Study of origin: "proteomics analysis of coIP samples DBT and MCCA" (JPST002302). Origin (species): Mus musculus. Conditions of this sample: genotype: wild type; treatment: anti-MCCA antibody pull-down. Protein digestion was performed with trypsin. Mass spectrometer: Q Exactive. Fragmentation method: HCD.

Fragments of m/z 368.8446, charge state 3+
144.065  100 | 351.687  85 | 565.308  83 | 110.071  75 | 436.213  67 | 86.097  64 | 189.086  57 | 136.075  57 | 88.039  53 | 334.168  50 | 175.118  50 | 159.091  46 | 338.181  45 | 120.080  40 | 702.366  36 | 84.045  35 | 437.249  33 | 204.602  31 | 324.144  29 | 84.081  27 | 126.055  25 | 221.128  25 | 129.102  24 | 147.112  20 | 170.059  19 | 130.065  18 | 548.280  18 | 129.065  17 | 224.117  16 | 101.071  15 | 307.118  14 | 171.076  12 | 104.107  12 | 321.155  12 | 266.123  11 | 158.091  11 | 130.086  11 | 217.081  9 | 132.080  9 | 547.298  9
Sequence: DTWHQVYR (99%)
Mods: none | Formula: C50H69N15O14 | Calculated mass: 1103.5148 Da | Matched intensity: 61% | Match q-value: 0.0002 | Observed mass: 1103.512 Da | Stretches of unproven order: D1-T2
Assigned peaks:
y1: 175.12
y2: 338.18
y3: 437.25
y4: 565.31
y5: 702.37
y5++: 351.69
b2: 217.08
y1-NH3: 158.09
y2-NH3: 321.16
y4-H2O: 547.30
y4-NH3: 548.28
y6-NH3++: 436.21
a1: 88.04
a2: 189.09
internal HQ: 266.12
internal WH: 324.14
Q-NH3 immonium: 84.05
Q immonium: 101.07
H immonium: 110.07
Y immonium: 136.08
W immonium: 159.09